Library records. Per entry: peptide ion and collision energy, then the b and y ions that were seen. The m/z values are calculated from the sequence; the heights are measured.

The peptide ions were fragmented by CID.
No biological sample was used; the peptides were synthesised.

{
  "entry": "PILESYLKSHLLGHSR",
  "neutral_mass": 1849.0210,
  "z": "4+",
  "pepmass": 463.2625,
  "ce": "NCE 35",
  "mz": [133.741,152.749,175.119,190.443,200.109,211.144,228.619,262.151,273.824,285.161,302.835,324.228,341.703,345.533,383.228,390.217,399.210,410.233,427.912,453.749,456.231,465.606,466.593,509.607,516.292,517.796,530.300,540.303,559.310,569.315,574.338,584.822,584.997,641.364,655.870,682.399,699.386,703.366,726.417,763.907,816.450,819.458,820.449,838.462,906.490,944.545,1031.577,1034.585,1168.636],
  "abundance": [1,1,5,1,4,17,7,7,3,13,2,6,13,2,12,11,14,8,16,100,94,1,6,15,3,27,9,9,3,39,28,82,82,36,11,10,57,7,2,27,3,1,5,1,1,1,1,1,1],
  "annotation": ["y3^3","y4^3","y1","y5^3","y3^2","b2","y4^2","y2","y7^3","y5^2","y8^3","b3","y6^2","y9^3","y10^3","b10^3","y3","y7^2","b11^3","y8^2","y4","b12^3","y12^3","y13^3","b9^2","y9^2","b14^3","b5","b15^3","y5","y10^2","b10^2","y15^3","b11^2","y11^2","y6","y12^2","b6","b13^2","y13^2","b7","y7","y14^2","b15^2","y8","b8","b9","y9","b10"]
}

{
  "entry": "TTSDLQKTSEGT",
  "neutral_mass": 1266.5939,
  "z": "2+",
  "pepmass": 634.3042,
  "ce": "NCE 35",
  "mz": [203.103,290.135,306.130,393.162,405.162,432.227,438.227,494.209,518.246,533.257,546.264,574.775,583.780,622.304,646.304,750.363,774.399,863.447,875.447,962.479,978.474,1065.506,1091.521,1148.543,1166.554],
  "abundance": [19,1,8,16,15,7,1,36,40,40,30,89,20,100,36,87,29,30,36,34,16,79,50,6,1],
  "annotation": ["b2","b3","y3","y4","b4","y8^2","b8^2","y5","b5","y10^2","b10^2","b11^2","y11^2","y6","b6","y7","b7","y8","b8","b9","y9","y10","b10","b11","y11"]
}

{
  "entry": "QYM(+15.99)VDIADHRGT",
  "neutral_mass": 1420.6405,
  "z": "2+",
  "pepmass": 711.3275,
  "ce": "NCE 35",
  "mz": [292.129,333.188,385.201,439.165,442.715,470.247,492.249,538.233,545.237,565.767,585.274,623.288,647.298,651.798,653.260,656.311,766.344,769.395,837.381,884.422,952.408,983.490,1089.467,1130.526,1245.568,1293.589,1302.590],
  "abundance": [4,8,3,7,2,100,4,4,1,22,21,14,11,20,15,44,8,62,6,36,13,22,5,10,1,1,1],
  "annotation": ["b2","y3","y7^2","b3","y8^2","y4","y9^2","b4","b9^2","y10^2","y5","b10^2","y11^2","b11^2","b5","y6","b6","y7","b7","y8","b8","y9","b9","y10","b10","y11","b11"]
}

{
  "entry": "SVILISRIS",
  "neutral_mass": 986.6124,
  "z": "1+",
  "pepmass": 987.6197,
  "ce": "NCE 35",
  "mz": [300.192,375.235,413.276,462.267,526.360,575.351,613.392,688.435,769.493,801.519,882.577,900.588],
  "abundance": [6,1,15,2,7,2,3,3,100,2,73,15],
  "annotation": ["b3","y3","b4","y4","b5","y5","b6","y6","b7","y7","b8","y8"]
}

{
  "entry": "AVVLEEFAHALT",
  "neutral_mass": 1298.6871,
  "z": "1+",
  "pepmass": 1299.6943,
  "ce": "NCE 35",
  "mz": [383.265,441.246,512.283,512.308,641.350,659.351,788.394,788.419,859.456,917.436,996.515,1030.520,1067.552,1129.589,1180.636,1228.657],
  "abundance": [1,2,2,2,2,2,5,5,11,1,41,2,100,1,98,1],
  "annotation": ["b4","y4","y5","b5","b6","y6","y7","b7","b8","y8","b9","y9","b10","y10","b11","y11"]
}

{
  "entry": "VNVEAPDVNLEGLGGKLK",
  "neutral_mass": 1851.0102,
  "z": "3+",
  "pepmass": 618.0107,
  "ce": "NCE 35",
  "mz": [194.650,214.119,223.160,260.197,308.213,313.187,388.292,401.245,442.230,445.313,457.787,502.335,513.267,564.343,621.856,670.383,672.440,705.901,725.346,770.422,801.483,819.957,824.415,853.460,876.978,914.567,938.458,1028.610,1051.542,1127.678,1180.584,1237.606,1339.758],
  "abundance": [1,13,1,1,1,7,1,1,3,1,1,2,5,2,1,19,2,26,1,76,1,100,1,5,11,1,1,1,1,1,1,1,1],
  "annotation": ["y3^2","b2","y4^2","y2","y6^2","b3","y3","y8^2","b4","y4","y9^2","y5","b5","y11^2","y12^2","y13^2","y7","y14^2","b7","y15^2","y8","y16^2","b8","b17^2","y17^2","y9","b9","y10","b10","y11","b11","b12","y13"]
}

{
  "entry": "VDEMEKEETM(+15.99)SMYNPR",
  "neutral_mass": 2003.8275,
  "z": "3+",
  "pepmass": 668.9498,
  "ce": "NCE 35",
  "mz": [215.103,272.172,275.143,340.663,344.145,384.179,386.215,431.187,457.697,475.186,508.220,546.232,549.278,572.742,604.228,619.749,637.263,663.265,680.318,701.310,728.786,732.323,765.832,767.350,810.317,831.352,861.366,867.339,895.873,914.386,915.865,953.387,990.408,1015.434,1091.456,1238.492,1273.519,1325.524,1456.564],
  "abundance": [6,17,1,6,10,2,24,2,19,8,16,8,100,6,24,24,25,4,21,26,31,4,30,41,21,44,4,25,73,6,5,29,12,2,12,1,1,1,1],
  "annotation": ["b2","y2","y4^2","y5^2","b3","y6^2","y3","b7^2","y7^2","b4","y8^2","b9^2","y4","y9^2","b5","b10^2","y10^2","b11^2","y5","y11^2","b12^2","b6","y12^2","y6","b13^2","y13^2","b7","b14^2","y14^2","y7","b15^2","y15^2","b8","y8","b9","b10","y10","b11","b12"]
}

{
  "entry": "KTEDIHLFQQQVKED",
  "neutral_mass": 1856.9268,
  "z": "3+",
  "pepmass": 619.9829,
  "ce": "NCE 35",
  "mz": [180.100,196.095,230.150,237.613,263.087,294.155,309.658,359.193,362.685,373.688,391.182,419.227,474.219,490.251,492.761,511.251,556.790,567.793,587.304,618.309,620.820,636.323,684.849,692.865,724.362,734.383,746.368,750.378,798.431,814.899,837.446,862.952,865.423,874.427,984.515,1021.495,1112.573,1134.579,1240.632,1271.638,1368.691,1384.722,1467.759],
  "abundance": [1,1,1,1,3,1,1,1,14,2,20,11,30,9,5,3,10,4,7,1,1,7,18,43,15,30,7,6,29,17,6,5,100,8,5,15,3,8,2,1,1,1,1],
  "annotation": ["b3^2","y3^2","b2","b4^2","y2","b5^2","y5^2","b3","b6^2","y6^2","y3","b7^2","b4","y4","b8^2","y8^2","b9^2","y9^2","b5","y5","b10^2","y10^2","b11^2","y11^2","b6","b12^2","y6","y12^2","b13^2","y13^2","b7","b14^2","y14^2","y7","b8","y8","b9","y9","b10","y10","b11","y11","b12"]
}

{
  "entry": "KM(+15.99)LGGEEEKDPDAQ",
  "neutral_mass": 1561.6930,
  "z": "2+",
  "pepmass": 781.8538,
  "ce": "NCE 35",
  "mz": [218.114,276.138,333.140,381.179,389.222,430.193,446.243,466.204,503.265,509.747,545.220,559.236,567.261,615.787,632.307,644.289,673.301,673.315,708.819,717.806,761.350,802.358,890.392,931.400,1018.487,1060.443,1117.464,1133.514,1174.486,1230.567,1287.570,1345.594,1416.631,1434.605],
  "abundance": [1,3,1,1,4,57,2,1,2,2,13,1,13,4,14,5,68,68,100,11,17,16,23,14,29,3,8,91,15,1,18,6,4,10],
  "annotation": ["y2","b2","y3","b7^2","b3","y4","b4","y8^2","b5","b9^2","y5","y10^2","b10^2","b11^2","b6","y12^2","b12^2","y6","b13^2","y13^2","b7","y7","b8","y8","b9","y9","y10","b10","y11","b11","y12","b12","b13","y13"]
}

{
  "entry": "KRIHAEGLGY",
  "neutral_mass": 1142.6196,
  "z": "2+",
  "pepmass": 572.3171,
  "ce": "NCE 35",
  "mz": [182.081,239.103,285.203,303.695,352.187,368.217,373.677,396.727,398.287,409.208,453.269,481.780,508.270,535.346,538.251,606.383,609.288,735.426,746.347,792.448,859.431,905.532,962.553,1015.532],
  "abundance": [3,12,5,1,3,4,1,10,3,6,100,62,4,22,4,14,6,28,5,7,6,7,2,2],
  "annotation": ["y1","y2","b2","b5^2","y3","b6^2","y7^2","b7^2","b3","y4","b8^2","b9^2","y9^2","b4","y5","b5","y6","b6","y7","b7","y8","b8","b9","y9"]
}

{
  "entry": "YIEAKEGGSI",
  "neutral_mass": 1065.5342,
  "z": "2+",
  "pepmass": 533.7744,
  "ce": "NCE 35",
  "mz": [219.134,276.155,277.155,303.168,331.179,333.177,395.701,396.200,406.197,424.711,452.243,462.219,468.227,477.234,590.314,605.329,661.352,734.372,790.394,791.393,848.415,903.478,935.447],
  "abundance": [1,1,30,1,1,1,1,1,9,1,3,3,3,6,9,1,21,1,100,31,2,2,3],
  "annotation": ["y2","y3","b2","b5^2","y7^2","y4","y8^2","b7^2","b3","b8^2","y9^2","y5","b9^2","b4","y6","b5","y7","b6","y8","b7","b8","y9","b9"]
}

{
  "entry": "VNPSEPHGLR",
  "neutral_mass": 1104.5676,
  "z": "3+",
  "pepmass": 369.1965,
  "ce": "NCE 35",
  "mz": [173.116,175.119,214.119,288.203,290.172,311.171,345.224,381.182,398.203,398.209,409.693,446.735,466.235,482.283,503.757,527.246,579.336,624.299,708.379,761.358,795.411,818.379],
  "abundance": [1,1,16,1,5,1,1,1,1,1,1,100,1,1,3,1,1,1,1,1,1,1],
  "annotation": ["y3^2","y1","b2","y2","y5^2","b3","y3","b7^2","b4","y7^2","b8^2","y8^2","b9^2","y4","y9^2","b5","y5","b6","y6","b7","y7","b8"]
}

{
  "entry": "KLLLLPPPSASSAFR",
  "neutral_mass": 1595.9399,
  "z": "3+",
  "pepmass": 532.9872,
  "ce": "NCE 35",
  "mz": [175.119,178.139,197.116,242.186,284.148,291.223,319.666,322.187,339.749,355.270,363.182,388.276,393.224,436.802,460.235,468.354,480.257,480.318,508.762,559.353,565.304,567.289,581.438,602.869,638.326,638.387,678.388,678.491,711.921,725.358,775.544,822.410,872.597,919.463,959.629,1030.666,1355.768],
  "abundance": [5,1,1,4,3,1,2,5,27,4,2,15,9,6,7,16,30,30,53,21,10,24,100,6,12,12,17,17,7,16,1,13,1,5,2,1,1],
  "annotation": ["y1","b3^2","y3^2","b2","y5^2","b5^2","y6^2","y2","b6^2","b3","y7^2","b7^2","y3","b8^2","y9^2","b4","y4","b9^2","y10^2","b11^2","y11^2","y5","b5","b12^2","y6","b13^2","y13^2","b6","b14^2","y7","b7","y8","b8","y9","b9","b10","y13"]
}

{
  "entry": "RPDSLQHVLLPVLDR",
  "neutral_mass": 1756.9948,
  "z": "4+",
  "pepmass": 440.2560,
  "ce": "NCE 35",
  "mz": [175.119,185.098,202.119,251.653,254.161,278.812,285.156,290.146,300.179,349.185,349.530,354.554,356.721,369.188,387.224,397.240,403.230,413.263,417.714,419.575,434.935,452.598,456.220,462.797,463.945,467.249,490.293,502.288,502.298,523.791,528.635,531.327,534.638,569.304,580.333,595.356,599.351,628.859,678.393,695.414,697.363,712.435,734.935,792.449,825.519,834.422,1046.574,1159.658],
  "abundance": [1,1,2,1,1,1,1,5,32,2,2,1,1,1,2,1,33,1,1,22,1,2,1,1,1,1,2,6,6,14,1,1,1,1,100,1,7,2,13,1,1,1,1,1,1,1,1,1],
  "annotation": ["y1","b3^2","y3^2","y4^2","b2","b7^3","b5^2","y2","y5^2","b6^2","b9^3","y9^3","y6^2","b3","b10^3","y10^3","y3","y7^2","b7^2","b11^3","y11^3","b12^3","b4","y8^2","y12^3","b8^2","b13^3","y13^3","y4","b9^2","b14^3","y9^2","y14^3","b5","b10^2","y10^2","y5","b11^2","b12^2","y12^2","b6","y6","b13^2","b14^2","y7","b7","b9","b10"]
}